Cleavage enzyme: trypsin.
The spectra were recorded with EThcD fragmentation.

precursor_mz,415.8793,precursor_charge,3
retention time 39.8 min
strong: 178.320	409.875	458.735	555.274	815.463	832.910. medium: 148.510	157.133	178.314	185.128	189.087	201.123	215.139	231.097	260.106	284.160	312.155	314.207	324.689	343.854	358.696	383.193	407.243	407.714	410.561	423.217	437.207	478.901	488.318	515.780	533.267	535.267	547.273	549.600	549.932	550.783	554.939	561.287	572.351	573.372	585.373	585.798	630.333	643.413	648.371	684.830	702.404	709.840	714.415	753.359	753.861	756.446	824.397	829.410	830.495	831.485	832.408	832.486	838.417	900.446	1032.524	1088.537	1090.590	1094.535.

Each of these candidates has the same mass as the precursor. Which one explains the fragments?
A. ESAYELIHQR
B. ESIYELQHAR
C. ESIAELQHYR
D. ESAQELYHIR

C. Matched fragment ions of the b, y, c and z series: 2 for A, 4 for B, 8 for C and 3 for D.

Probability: 99%
Matched peaks: [(358.696, "y5^2"), (423.217, "y6^2 +E"), (458.735, "y7^2 +A"), (343.854, "y8^3 +I"), (829.410, "z6"), (900.446, "z7 +A"), (550.783, "z9^2 +SI"), (547.273, "c5"), (1088.537, "c9"), (312.155, "b3-H2O"), (383.193, "b4-H2O"), (189.087, "a2"), (409.875, "p-H2O^3")]